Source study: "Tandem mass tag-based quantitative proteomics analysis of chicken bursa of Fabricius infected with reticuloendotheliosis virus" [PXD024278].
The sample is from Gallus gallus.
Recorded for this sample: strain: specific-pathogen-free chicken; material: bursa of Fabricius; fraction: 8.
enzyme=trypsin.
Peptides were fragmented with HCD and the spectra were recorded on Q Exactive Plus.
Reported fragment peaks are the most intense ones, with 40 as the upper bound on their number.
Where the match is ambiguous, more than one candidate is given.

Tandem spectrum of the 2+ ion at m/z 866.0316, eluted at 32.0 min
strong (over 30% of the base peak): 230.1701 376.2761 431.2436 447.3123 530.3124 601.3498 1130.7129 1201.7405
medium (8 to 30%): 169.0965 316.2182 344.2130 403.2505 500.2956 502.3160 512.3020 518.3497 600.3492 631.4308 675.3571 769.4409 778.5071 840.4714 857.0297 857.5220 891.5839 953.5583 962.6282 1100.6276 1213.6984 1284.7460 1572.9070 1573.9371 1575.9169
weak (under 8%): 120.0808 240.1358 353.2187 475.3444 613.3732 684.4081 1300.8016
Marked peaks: 601.3498: b4 | 1130.7129: y9 | 530.3124: b3 | 230.1701: tag ion | 431.2436: b2 | 376.2761: y1 | 447.3123: y2 | 1201.7405: y10 | 518.3497: y3 | 344.2130: b1 | 502.3160: a3 | 631.4308: y4 | 778.5071: y5 | 953.5583: b8 | 840.4714: b7 | 1213.6984: b10 | 857.5220: precursor-NH3++ | 1100.6276: b9 | 962.6282: y7 | 769.4409: b6 | 403.2505: a2 | 891.5839: y6 | 1284.7460: b11 | 512.3020: b3-H2O | 316.2182: a1 | 169.0965: int(AP) | 857.0297: precursor-H2O++ | 353.2187: int(PAAL) | 120.0808: Imm-F | 1300.8016: y11 | 240.1358: int(APA) | 613.3732: int(PAALFL)
Best match: (+229.16)-NSVAPAALFLAAK(+229.16)
Certainty: 99%
Mods: a TMT 6/10/11-plex tag on the N-terminus and a TMT 6/10/11-plex tag on K13
Elemental formula: C75[13C]8H137N17[15N]2O20
Calculated mass: 1730.0496 Da
Explained intensity: 91%
Backbone bonds with an ion: 11 of 12
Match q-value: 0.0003
Protein's organism: Gallus gallus